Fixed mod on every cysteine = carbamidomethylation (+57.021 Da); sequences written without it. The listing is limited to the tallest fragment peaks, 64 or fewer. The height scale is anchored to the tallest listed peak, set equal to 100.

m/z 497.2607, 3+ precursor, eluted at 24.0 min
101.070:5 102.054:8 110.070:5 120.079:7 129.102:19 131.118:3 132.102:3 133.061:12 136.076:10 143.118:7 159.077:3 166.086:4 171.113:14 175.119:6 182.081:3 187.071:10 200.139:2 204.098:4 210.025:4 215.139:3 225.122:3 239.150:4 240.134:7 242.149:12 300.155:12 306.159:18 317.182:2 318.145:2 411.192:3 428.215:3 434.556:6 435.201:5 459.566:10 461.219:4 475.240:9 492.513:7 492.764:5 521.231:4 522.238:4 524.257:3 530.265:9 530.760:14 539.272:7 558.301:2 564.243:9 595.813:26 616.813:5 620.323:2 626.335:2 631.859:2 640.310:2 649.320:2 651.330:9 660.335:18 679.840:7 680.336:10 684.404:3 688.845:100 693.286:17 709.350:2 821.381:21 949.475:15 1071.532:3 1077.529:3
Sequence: LGELQKKEEEMR [0.99]
Chemical formula: C62H108N18O22S
Monoisotopic mass: 1488.7606 Da
Bond coverage: 11 of 11
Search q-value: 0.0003
Peptide ends: one end was not made by the enzyme
Stretches of unproven order: none
Annotated peaks:
imm Q: 101.07
imm E: 102.05
a2: 143.12
int. GE-CO: 159.08
b2: 171.11
y1: 175.12
int. GE: 187.07
int. LQ: 242.15
b3: 300.16
y2: 306.16
y6++: 411.19
int. GELQ: 428.22
y3: 435.20
y11+++: 459.57
y7++: 475.24
y8-H2O++: 530.27
y8-NH3++: 530.76
y8++: 539.27
y4: 564.24
y9++: 595.81
b11-H2O++: 649.32
y10-H2O++: 651.33
y10++: 660.34
y11-H2O++: 679.84
y11-NH3++: 680.34
y11++: 688.85
y5: 693.29
y6: 821.38
y7: 949.48
y8: 1077.53

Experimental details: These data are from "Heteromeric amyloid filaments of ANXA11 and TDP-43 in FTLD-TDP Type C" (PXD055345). The sample is from Homo sapiens. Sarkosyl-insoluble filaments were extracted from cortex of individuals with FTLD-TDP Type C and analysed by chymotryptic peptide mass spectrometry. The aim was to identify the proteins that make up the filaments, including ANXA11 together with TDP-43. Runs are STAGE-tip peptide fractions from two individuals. The sample: material: prefrontal cortex, sarkosyl-insoluble filament extract; clinical group: FTLD-TDP type C; extract: sarkosyl-insoluble, chymotrypsin digest; fraction: 1. The digestion used chymotrypsin. The peptide ions were fragmented by HCD; the mass spectrometer was Q Exactive Plus.